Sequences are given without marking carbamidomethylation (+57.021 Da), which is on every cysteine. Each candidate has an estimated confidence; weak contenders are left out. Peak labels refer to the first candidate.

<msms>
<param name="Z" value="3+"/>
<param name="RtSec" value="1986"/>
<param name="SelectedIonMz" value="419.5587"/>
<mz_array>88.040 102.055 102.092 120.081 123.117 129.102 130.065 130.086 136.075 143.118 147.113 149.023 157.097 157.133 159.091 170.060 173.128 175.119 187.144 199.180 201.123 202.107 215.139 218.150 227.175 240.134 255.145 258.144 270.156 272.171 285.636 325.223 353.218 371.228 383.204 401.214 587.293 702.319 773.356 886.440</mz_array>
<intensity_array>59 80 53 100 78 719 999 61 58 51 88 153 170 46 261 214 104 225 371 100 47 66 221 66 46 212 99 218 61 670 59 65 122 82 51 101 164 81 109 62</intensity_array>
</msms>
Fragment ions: y1 +R (175.119), y2 +P (272.171), y3 +E (401.214), y4 +W (587.293), y5 +D (702.319), y6 +A (773.356), y7 +I (886.440), b2 +GV (157.097), b3 +T (258.144), b4 +L (371.228), y2-NH3 (255.145), y3-H2O (383.204), y4-NH3++ (285.636), b3-H2O (240.134), b4-H2O (353.218), a2 (129.102), internal VT-CO (173.128), internal TL-CO (187.144), internal LI-CO (199.180), internal VT (201.123), internal TL (215.139), internal LI (227.175), imm. D (88.040), imm. E (102.055), imm. W (159.091)
Call: GVTLIADWEPR (99%)
Mods: none
Formula: C57H89N15O17
Mass error: -1.4 ppm
Explained intensity: 67%
Bonds covered: 9 of 10
Taxon: Thermoclostridium stercorarium
Order taken from the database: G1-V2

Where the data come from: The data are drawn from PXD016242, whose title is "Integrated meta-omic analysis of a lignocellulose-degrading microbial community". Sample conditions: organism: SEM1b microbial consortium (Ruminiclostridium thermocellum, Coprothermobacter proteolyticus, Methanothermobacter thermautotrophicus and others); material: cells from culture; medium: spruce cellulose medium; time: 13 h. enzyme=trypsin. These are HCD spectra acquired on Q Exactive.